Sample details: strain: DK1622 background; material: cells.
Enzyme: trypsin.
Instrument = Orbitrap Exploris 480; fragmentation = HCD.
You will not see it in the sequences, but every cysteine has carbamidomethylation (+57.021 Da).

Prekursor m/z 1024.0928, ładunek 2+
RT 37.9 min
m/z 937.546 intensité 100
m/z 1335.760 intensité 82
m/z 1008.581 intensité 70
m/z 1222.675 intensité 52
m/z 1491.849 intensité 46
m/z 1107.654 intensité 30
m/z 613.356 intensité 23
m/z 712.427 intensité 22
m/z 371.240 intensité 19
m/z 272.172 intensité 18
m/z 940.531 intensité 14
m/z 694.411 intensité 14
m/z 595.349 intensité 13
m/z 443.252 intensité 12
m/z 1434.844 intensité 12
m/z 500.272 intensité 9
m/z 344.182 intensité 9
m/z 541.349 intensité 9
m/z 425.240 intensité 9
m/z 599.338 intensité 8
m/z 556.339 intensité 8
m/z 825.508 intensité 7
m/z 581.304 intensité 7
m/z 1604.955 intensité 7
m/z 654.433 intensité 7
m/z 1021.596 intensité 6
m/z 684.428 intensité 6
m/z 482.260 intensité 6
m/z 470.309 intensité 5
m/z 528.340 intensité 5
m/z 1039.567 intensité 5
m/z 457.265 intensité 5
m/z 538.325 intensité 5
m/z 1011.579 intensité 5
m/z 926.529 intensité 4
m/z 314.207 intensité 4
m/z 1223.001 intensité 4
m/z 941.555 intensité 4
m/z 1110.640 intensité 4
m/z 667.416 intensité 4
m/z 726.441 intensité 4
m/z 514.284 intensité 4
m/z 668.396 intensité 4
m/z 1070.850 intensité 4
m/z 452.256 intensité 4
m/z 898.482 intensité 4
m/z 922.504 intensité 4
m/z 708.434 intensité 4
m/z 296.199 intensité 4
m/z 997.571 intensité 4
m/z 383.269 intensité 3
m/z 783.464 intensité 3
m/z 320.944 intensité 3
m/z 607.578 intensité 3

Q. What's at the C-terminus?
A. Arginine (R).

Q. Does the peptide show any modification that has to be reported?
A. The answer is no.

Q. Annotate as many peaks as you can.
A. 272.172 = y2 +PR; 371.240 = y3 +V; 470.309 = y4 +V; 541.349 = y5 +A; 654.433 = y6 +I; 783.464 = y7 +E; 937.546 = y9 +PG; 1008.581 = y10 +A; 1107.654 = y11 +V; 1222.675 = y12 +D; 1335.760 = y13 +L; 668.396 = y13++; 1434.844 = y14 +V; 1491.849 = y15 +G; 1604.955 = y16 +L; 314.207 = b3 +LVT; 443.252 = b4 +E; 556.339 = b5 +L; 613.356 = b6 +G; 712.427 = b7 +V; 825.508 = b8 +L; 940.531 = b9 +D; 1110.640 = b11 +VA; 296.199 = b3-H2O; 425.240 = b4-H2O; 538.325 = b5-H2O; 595.349 = b6-H2O; 694.411 = b7-H2O; 1021.596 = b10-H2O; 528.340 = a5; 684.428 = a7; 344.182 = TEL internal

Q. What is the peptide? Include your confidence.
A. LVTELGVLDVAPGEIAVVPR
Certainty: very strong